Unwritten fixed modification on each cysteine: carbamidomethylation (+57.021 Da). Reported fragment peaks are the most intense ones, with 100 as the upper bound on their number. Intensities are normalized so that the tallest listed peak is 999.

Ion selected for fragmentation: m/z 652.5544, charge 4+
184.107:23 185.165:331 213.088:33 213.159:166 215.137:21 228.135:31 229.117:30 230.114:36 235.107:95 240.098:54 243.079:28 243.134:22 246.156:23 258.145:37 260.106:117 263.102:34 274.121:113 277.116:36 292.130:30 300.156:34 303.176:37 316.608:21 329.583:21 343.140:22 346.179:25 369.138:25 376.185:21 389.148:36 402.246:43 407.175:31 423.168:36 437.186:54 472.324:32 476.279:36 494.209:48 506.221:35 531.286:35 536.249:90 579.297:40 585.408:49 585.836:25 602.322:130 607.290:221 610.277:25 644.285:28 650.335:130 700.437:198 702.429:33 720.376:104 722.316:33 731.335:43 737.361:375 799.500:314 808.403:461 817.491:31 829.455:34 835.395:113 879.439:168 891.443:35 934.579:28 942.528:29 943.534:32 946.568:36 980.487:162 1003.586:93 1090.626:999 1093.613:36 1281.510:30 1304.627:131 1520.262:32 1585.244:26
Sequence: LCYVALDFEQEMQTAASSSSIEK (confidence 0.50); else LCYVALDFEQEMQTAASSSSLEK (confidence 0.50)
Mass alone cannot separate the I and L versions.
Neutral mass: 2606.188 Da
Peak assignments for the leading candidate:
| m/z | ion |
|---|---|
| 230.11 | internal AAS |
| 258.15 | y2-H2O |
| 274.12 | b2 |
| 300.16 | internal ALD |
| 376.19 | internal LDF |
| 389.15 | internal QEM |
| 423.17 | internal CYV |
| 437.19 | b3 |
| 494.21 | internal CYVA |
| 536.25 | b4 |
| 579.30 | a5 |
| 607.29 | b5 |
| 650.34 | y6 |
| 720.38 | b6 |
| 737.36 | y7 |
| 808.40 | y8 |
| 835.40 | b7 |
| 879.44 | y9 |
| 980.49 | y10 |

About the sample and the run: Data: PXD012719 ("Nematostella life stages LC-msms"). Biological source: Nematostella vectensis. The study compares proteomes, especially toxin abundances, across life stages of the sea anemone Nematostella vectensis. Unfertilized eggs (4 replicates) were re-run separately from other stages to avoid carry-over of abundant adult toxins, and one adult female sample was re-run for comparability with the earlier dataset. Proteins were cut into peptides with trypsin. The experiment used Q Exactive as its mass spectrometer. Fragment m/z values are singly charged equivalents where a charge could be assigned, and as recorded otherwise.